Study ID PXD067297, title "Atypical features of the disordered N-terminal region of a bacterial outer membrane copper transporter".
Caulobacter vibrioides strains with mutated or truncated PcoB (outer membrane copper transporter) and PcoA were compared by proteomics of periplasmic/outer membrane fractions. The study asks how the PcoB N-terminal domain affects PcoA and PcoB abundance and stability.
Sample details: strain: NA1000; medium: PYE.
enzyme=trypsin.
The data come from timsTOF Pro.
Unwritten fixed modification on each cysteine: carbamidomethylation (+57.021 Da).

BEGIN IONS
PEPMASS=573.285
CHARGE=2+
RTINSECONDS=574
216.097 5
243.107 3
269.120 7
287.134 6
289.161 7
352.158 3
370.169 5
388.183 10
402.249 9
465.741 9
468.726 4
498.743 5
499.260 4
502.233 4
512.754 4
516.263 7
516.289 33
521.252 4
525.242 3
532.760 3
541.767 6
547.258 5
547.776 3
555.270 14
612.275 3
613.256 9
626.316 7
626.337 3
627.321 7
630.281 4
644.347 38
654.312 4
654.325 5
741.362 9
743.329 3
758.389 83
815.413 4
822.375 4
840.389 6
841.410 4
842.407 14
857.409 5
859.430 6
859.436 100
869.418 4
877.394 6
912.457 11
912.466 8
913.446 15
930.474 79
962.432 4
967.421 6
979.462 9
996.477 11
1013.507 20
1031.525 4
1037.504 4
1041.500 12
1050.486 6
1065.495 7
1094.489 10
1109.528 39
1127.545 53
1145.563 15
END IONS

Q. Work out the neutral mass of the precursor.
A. 1144.555 Da, from (m/z − 1.00728) × 2.

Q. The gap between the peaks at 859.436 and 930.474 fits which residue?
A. A residue mass of 71.037, that of alanine (A), matches the observed gap of 71.038.

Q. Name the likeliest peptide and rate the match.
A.
#1 NTATNQNLNR | 0.99

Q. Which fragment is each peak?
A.
216.097: b2
243.107: int. NQ
269.120: b3-H2O
287.134: b3
289.161: y2
370.169: b4-H2O
388.183: b4
402.249: y3
465.741: y8^2
499.260: y4-NH3
516.263: y9^2
516.289: y4
612.275: b6-H2O
613.256: b6-NH3
627.321: y5-NH3
630.281: b6
644.347: y5
741.362: y6-NH3
758.389: y6
840.389: b8-NH3
842.407: y7-NH3
857.409: b8
859.436: y7
912.466: y8-H2O
913.446: y8-NH3
930.474: y8
1013.507: y9-H2O
1031.525: y9
1145.563: precursor

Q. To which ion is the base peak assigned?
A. Ion: y7. m/z: 859.436. Corresponds to the last 7 residues (TNQNLNR), charge 1+.